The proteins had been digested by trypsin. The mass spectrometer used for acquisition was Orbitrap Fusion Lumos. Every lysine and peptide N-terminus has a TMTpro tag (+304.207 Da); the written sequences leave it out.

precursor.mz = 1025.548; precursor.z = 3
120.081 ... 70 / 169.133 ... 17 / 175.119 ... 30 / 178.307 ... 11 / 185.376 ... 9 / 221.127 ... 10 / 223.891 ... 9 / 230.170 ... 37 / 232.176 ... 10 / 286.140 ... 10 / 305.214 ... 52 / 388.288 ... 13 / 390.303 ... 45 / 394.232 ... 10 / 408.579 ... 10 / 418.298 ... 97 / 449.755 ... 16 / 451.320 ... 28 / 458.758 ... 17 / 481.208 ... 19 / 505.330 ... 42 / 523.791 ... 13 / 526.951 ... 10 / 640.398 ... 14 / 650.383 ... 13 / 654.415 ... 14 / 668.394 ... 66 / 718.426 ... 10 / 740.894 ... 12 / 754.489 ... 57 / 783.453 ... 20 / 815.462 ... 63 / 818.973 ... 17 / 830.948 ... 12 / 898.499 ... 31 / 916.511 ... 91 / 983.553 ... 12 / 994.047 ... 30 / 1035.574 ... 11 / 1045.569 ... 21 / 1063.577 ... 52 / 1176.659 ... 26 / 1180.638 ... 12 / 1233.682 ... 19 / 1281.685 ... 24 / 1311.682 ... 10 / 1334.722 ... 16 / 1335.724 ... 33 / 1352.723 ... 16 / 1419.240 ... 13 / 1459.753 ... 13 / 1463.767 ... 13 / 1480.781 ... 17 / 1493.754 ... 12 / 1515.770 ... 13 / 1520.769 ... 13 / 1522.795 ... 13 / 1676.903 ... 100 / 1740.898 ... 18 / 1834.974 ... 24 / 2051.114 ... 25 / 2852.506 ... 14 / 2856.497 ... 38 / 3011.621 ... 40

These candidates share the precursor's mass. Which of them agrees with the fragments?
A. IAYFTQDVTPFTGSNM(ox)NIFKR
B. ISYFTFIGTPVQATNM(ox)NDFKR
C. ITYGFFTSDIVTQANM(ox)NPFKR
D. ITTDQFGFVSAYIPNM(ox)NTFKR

Selected: B, ISYFTFIGTPVQATNM(ox)NDFKR. Matches (b and y ions) = 3 for A, 13 for B, 3 for C and 3 for D.

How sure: secure
Marked peaks: 175.119: y_1, 754.489: y_3, 983.553: y_5, 1740.898: y_12, 418.298: b_1, 505.330: b_2, 668.394: b_3, 815.462: b_4, 916.511: b_5, 1063.577: b_6, 1176.659: b_7, 1233.682: b_8, 1334.722: b_9, 1180.638: y_7-CH4SO, 1281.685: y_8-CH4SO, 1352.723: y_9-CH4SO, 1480.781: y_10-CH4SO, 1676.903: y_12-CH4SO, 1834.974: y_14-CH4SO, 650.383: b_3-H2O, 898.499: b_5-H2O, 1045.569: b_6-H2O, 390.303: a_1, 640.398: a_3, 120.081: immonium F, 305.214: intact tag